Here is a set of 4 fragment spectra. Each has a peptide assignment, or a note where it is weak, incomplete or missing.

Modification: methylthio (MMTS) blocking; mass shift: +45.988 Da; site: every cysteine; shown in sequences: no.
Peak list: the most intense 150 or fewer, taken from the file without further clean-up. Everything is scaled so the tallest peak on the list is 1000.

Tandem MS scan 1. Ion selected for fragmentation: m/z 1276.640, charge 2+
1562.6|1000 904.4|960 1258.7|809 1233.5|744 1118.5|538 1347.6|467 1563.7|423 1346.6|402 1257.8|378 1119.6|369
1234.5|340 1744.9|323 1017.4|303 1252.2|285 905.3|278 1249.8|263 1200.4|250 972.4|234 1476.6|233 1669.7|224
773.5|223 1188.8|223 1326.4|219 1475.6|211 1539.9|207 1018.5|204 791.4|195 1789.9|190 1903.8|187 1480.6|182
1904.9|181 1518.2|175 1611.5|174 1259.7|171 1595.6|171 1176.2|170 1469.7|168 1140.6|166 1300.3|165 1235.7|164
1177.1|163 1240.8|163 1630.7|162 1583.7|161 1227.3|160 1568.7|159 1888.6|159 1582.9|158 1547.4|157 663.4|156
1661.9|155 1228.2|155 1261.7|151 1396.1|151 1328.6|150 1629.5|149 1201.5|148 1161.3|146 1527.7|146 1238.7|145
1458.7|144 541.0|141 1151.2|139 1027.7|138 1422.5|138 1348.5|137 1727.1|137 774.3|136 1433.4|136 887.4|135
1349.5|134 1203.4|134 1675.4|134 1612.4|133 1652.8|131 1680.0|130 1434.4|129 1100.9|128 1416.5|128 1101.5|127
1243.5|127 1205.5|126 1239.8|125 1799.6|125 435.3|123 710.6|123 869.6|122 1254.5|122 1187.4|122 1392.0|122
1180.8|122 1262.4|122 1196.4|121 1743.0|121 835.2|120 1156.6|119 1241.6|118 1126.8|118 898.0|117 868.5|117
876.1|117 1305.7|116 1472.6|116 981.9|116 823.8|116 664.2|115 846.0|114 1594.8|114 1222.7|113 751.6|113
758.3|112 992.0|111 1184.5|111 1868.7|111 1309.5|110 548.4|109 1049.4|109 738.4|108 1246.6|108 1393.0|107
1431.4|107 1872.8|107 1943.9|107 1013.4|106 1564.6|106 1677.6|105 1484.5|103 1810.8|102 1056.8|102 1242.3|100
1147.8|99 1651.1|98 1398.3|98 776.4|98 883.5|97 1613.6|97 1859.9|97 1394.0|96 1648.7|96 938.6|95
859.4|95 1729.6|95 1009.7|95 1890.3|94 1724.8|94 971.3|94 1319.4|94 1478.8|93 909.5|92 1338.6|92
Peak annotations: 791.4 y7 | 904.4 y8 | 1017.4 y9 | 1118.5 y10 | 1233.5 y11 | 1346.6 y12 | 1475.6 y13 | 738.4 y13^2 | 1562.6 y14 | 1789.9 y16 | 1903.8 y17 | 1328.6 y12-H2O | 971.3 b9-H2O | 972.4 b9-NH3 | 1187.4 b11-H2O | 905.3 y8 M+1 | 1018.5 y9 M+1 | 1119.6 y10 M+1 | 1234.5 y11 M+1 | 1476.6 y13 M+1 | 1563.7 y14 M+1 | 1904.9 y17 M+1
Best hit: MTTSLNNNLSELDTLLQDLSNSK with an M+1 precursor (99%)
Elemental formula: C105H179N29O42S; Share of listed intensity explained: 29%; From protein: LIM zinc-binding domain-containing protein (BEMITA_LOCUS429, A0A9N9ZWE0); Stretches of unproven order: M1-N6, N8-L9, Q17-K23

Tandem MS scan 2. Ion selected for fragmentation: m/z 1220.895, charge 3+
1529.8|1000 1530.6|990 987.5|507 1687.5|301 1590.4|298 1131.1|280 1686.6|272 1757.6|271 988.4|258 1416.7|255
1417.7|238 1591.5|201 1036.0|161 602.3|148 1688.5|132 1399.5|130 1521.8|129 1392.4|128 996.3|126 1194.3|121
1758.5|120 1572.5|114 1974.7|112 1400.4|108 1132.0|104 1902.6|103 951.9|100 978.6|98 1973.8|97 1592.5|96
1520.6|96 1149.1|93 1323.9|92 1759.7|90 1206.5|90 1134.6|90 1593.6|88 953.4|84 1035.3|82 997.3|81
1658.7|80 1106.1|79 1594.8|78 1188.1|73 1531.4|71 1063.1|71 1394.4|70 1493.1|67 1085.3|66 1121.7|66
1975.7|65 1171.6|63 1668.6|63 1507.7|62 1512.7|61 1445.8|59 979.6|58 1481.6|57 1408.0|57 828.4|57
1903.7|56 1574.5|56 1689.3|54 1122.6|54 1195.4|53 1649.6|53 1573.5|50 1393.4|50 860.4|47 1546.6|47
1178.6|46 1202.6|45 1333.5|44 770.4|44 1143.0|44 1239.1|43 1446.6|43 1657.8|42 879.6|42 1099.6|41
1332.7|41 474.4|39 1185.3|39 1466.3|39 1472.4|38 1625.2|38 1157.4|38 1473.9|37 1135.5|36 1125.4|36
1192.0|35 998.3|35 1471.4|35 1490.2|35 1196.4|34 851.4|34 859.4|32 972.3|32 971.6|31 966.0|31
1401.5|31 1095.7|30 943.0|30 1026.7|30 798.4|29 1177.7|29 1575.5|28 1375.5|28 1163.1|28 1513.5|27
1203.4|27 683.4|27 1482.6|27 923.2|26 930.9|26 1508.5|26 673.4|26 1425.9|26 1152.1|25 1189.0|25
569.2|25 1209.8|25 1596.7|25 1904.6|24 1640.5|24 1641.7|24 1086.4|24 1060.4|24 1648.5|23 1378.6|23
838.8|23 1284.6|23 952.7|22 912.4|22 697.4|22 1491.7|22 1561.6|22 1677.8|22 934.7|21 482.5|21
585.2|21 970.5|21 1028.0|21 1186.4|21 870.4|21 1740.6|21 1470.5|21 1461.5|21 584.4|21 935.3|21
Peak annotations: 569.2 y5 | 996.3 y9 | 1194.3 y11 | 1392.4 y13 | 1590.4 y15 | 1902.6 y18 | 951.9 y18^2 | 1973.8 y19 | 987.5 y19^2 | 1131.1 y22^2 | 1416.7 y27^2 | 1529.8 y29^2 | 1149.1 y32^3 | 602.3 b5 | 1185.3 b10 | 1399.5 b12 | 1470.5 b13 | 1686.6 b15 | 1757.6 b16 | 1035.3 b19^2 | 1134.6 b21^2 | 1572.5 y15-H2O | 1520.6 y29-H2O^2 | 1740.6 b16-NH3 | 1658.7 y31^2 or a15 | 997.3 y9 M+1 | 1186.4 b10 M+1 | 1195.4 y11 M+1 | 1393.4 y13 M+1 | 1400.4 b12 M+1 | 1591.5 y15 M+1 | 1687.5 b15 M+1 | 1758.5 b16 M+1 | 1903.7 y18 M+1 | 1974.7 y19 M+1
Best hit: SKEEKPEPMEVDATDAPSKPTPTPTPESNSSCVK with an M+1 precursor (99%)
Elemental formula: C152H247N39O59S3; Share of listed intensity explained: 46%; From protein: Uncharacterized protein (BEMITA_LOCUS6962, A0A9P0A784); Stretches of unproven order: S1-K2, E3-K5, P6-E7, P8-E10, V11-D12, T14-D15, P17-K19, P20-T21, P22-T23, P24-T25, P26-N29, S30-K34

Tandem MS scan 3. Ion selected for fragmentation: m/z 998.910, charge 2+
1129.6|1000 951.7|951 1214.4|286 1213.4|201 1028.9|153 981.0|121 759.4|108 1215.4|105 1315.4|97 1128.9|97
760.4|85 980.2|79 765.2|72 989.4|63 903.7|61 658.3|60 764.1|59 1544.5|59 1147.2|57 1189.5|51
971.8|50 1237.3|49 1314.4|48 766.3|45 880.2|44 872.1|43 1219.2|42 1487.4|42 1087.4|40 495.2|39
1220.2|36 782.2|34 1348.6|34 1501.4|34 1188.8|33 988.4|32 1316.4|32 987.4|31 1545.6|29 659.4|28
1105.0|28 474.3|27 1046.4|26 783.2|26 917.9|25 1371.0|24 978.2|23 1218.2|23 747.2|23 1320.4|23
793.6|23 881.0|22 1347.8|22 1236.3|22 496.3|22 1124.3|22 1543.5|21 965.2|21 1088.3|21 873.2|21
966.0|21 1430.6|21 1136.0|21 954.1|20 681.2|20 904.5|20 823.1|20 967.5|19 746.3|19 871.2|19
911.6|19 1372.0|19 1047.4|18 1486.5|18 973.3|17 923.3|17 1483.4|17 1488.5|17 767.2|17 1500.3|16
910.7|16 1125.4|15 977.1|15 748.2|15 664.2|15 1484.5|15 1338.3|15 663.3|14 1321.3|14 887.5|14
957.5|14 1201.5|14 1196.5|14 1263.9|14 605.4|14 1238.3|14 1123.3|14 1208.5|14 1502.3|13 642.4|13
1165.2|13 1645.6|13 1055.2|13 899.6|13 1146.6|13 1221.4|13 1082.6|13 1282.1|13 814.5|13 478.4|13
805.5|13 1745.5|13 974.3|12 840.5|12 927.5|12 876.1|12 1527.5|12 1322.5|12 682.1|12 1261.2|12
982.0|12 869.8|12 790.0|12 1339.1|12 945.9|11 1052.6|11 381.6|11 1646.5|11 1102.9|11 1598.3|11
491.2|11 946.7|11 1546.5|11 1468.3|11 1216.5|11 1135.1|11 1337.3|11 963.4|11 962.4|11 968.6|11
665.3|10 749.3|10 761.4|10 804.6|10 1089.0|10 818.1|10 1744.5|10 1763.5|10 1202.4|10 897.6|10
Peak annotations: 988.4 y8 | 1214.4 y10 | 1315.4 y11 | 658.3 y11^2 | 1430.6 y12 | 1487.4 y13 | 1544.5 y14 | 880.2 y16^2 | 681.2 b7 | 782.2 b8 | 1236.3 b12 | 764.1 b8-H2O | 765.2 b8-NH3 | 1218.2 b12-H2O | 1219.2 b12-NH3 | 1320.4 b13-NH3 | 989.4 precursor-H2O^2 | 766.3 b8-NH3 M+1 | 1215.4 y10 M+1 | 1220.2 b12-NH3 M+1 | 1316.4 y11 M+1 | 1321.3 b13-NH3 M+1 | 1488.5 y13 M+1 | 1545.6 y14 M+1
Best hit: CSNTGGDTPEDITYN[Deamidated]FSK with an M+1 precursor (50%); else CSNTGGDTPEDITYNFSK with an M+2 precursor (40%)
The 1 Da shift has two readings: isotope or deamidation.

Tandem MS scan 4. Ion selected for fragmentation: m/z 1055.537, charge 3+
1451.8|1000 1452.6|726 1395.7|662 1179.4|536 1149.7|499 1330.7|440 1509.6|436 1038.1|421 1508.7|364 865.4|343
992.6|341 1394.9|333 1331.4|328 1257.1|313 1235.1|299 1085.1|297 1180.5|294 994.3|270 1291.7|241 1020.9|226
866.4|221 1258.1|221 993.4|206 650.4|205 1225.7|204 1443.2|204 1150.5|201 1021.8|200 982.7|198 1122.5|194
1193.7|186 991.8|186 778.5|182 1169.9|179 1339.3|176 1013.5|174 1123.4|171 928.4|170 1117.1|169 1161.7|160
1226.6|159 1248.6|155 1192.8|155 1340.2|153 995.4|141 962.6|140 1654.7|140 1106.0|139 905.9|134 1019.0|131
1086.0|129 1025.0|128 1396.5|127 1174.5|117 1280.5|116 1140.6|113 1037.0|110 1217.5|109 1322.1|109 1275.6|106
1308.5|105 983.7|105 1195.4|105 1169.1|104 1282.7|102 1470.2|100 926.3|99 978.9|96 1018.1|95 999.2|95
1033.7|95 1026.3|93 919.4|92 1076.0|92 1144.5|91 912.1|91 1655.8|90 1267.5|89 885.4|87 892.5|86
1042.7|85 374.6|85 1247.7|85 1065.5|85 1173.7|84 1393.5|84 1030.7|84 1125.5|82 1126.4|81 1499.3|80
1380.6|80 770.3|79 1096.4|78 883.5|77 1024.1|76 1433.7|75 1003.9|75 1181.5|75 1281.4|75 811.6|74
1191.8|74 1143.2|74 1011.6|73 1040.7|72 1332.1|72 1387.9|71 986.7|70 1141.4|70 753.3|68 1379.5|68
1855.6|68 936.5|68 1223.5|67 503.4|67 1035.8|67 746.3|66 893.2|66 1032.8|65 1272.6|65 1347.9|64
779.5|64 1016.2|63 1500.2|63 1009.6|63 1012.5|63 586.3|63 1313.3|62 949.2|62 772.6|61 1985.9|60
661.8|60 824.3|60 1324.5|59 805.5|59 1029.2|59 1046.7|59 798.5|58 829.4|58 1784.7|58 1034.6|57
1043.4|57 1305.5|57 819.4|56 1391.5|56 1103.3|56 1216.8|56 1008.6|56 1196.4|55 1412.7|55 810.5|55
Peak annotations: 503.4 y4 | 650.4 y5 | 778.5 y6 | 865.4 y7 | 994.3 y8 | 1065.5 y9 | 1122.5 y10 | 1179.4 y11 | 1308.5 y12 | 1125.5 y20^2 | 1169.1 y21^2 | 1225.7 y22^2 | 1275.6 y23^2 | 1339.3 y24^2 | 926.3 y25^3 | 1412.7 b13 | 1654.7 b15 | 892.5 b16^2 | 928.4 b17^2 | 992.6 b18^2 | 1085.1 b21^2 | 1149.7 b22^2 | 1257.1 b24^2 | 1330.7 b25^2 | 1451.8 b27^2 | 1008.6 b10-H2O | 1076.0 b21-H2O^2 | 1140.6 b22-H2O^2 | 1394.9 b13-H2O or b26^2 | 1508.7 y14 or b28^2 | 779.5 y6 M+1 | 866.4 y7 M+1 | 995.4 y8 M+1 | 1123.4 y10 M+1 | 1180.5 y11 M+1 | 1655.8 b15 M+1
Best hit: ADLSVQVLSLTERLEEAEGGAESQFEINK with an M+2 precursor (99%)
Elemental formula: C135H220N36O51; Share of listed intensity explained: 37%; From protein: Uncharacterized protein (BEMITA_LOCUS10625, A0A9P0AG13); Stretches of unproven order: A1-S4, L10-R13, L14-E15, E26-I27, N28-K29

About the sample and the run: Sample: Bemisia tabaci. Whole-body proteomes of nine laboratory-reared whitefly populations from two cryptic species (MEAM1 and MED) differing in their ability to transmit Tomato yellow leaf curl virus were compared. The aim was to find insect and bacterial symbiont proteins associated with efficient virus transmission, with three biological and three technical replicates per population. Enzyme used for proteolysis: trypsin. MS/MS acquired on LTQ Orbitrap Velos. The fragment scans are low resolution (about ±0.5 m/z).